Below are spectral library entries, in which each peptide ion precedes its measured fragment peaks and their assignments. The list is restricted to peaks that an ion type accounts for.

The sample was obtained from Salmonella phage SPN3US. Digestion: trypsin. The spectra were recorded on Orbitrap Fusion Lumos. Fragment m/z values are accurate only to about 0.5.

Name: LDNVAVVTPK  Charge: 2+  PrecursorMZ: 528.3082
147.24 | 14 <y1>; 201.28 | 34 <a2>; 229.27 | 40 <b2>; 244.29 | 80 <y2>; 343.29 | 51 <b3>
345.31 | 41 <y3>; 414.29 | 16 <a4 or y8 2+>; 426.37 | 9 <y4-H2O>; 442.35 | 8 <b4>; 444.33 | 18 <y4>
519.47 | 7 <p-H2O 2+>; 543.37 | 27 <y5>; 614.42 | 100 <y6>; 713.49 | 18 <y7>; 827.55 | 31 <y8>
942.56 | 26 <y9>
Posterior probability: 99%

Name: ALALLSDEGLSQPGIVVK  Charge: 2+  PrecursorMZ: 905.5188
129.13 | 32 <y1-H2O>; 147.13 | 23 <y1>; 157.21 | 31 <a2>; 185.12 | 59 <b2>; 246.15 | 18 <y2>
256.19 | 100 <b3>; 345.21 | 28 <y3>; 369.27 | 42 <b4>; 454.32 | 20 <a5>; 498.29 | 27 <y5-NH3>
612.38 | 77 <y6>; 684.34 | 20 <b7>; 723.39 | 17 <y7-NH3>; 827.53 | 19 <y8>
Posterior probability: 99%

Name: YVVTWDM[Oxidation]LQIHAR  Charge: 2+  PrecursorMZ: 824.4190
110.05 | 11 <H immonium>; 159.12 | 19 <W immonium>; 175.11 | 29 <y1>; 235.18 | 100 <a2>; 246.16 | 25 <y2>
263.16 | 92 <b2>; 362.26 | 15 <b3>; 383.23 | 38 <y3>; 445.33 | 12 <b4-H2O>; 463.32 | 11 <b4>
496.36 | 29 <y4>; 593.31 | 11 <y9 2+>; 624.45 | 21 <y5>; 643.86 | 18 <y10 2+>; 693.42 | 12 <y11 2+>
737.44 | 21 <y6>; 815.61 | 12 <p-H2O 2+>; 884.48 | 15 <y7>; 999.54 | 27 <y8>; 1185.64 | 12 <y9>
1286.60 | 12 <y10>
Posterior probability: 99%

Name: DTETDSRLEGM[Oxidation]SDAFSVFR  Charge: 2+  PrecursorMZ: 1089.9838
175.11 | 38 <y1>; 305.29 | 31 <y2-NH3>; 328.12 | 7 <b3-H2O>; 421.28 | 10 <y3>; 726.47 | 90 <y6>
727.45 | 17 <y6 M+1>; 777.45 | 100 <a7>; 805.40 | 7 <b7>; 809.51 | 88 <y14 2+>; 917.52 | 14 <y16 2+>
928.63 | 13 <y8>; 1032.42 | 33 <y18 2+>; 1047.48 | 14 <b9>; 1081.25 | 37 <p-H2O 2+>
Posterior probability: 99%